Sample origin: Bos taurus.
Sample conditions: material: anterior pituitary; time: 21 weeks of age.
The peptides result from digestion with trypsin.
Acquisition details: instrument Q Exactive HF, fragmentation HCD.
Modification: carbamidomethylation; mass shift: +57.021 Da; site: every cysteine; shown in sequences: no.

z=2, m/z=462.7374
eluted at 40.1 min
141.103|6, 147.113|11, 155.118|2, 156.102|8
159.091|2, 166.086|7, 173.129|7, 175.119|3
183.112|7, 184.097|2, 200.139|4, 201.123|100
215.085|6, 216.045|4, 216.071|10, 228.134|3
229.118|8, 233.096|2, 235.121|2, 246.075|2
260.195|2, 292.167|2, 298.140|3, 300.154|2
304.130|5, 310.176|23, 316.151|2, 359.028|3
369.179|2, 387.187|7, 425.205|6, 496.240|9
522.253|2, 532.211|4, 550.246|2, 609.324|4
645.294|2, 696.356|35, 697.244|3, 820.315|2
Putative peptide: DISLADYK (99%)
PTMs: none
Elemental formula: C41H65N9O15
Bond coverage: 6 of 7
Precursor neutral mass: 923.460 Da
Stretches of unproven order: D1-I2
Fragment assignments: 147.11 = y1, 201.12 = a2, 229.12 = b2, 292.17 = y2-H2O, 298.14 = b3-H2O, 300.15 = internal-LAD, 310.18 = y2, 316.15 = b3, 387.19 = internal-SLAD, 425.21 = y3, 496.24 = y4, 609.32 = y5, 696.36 = y6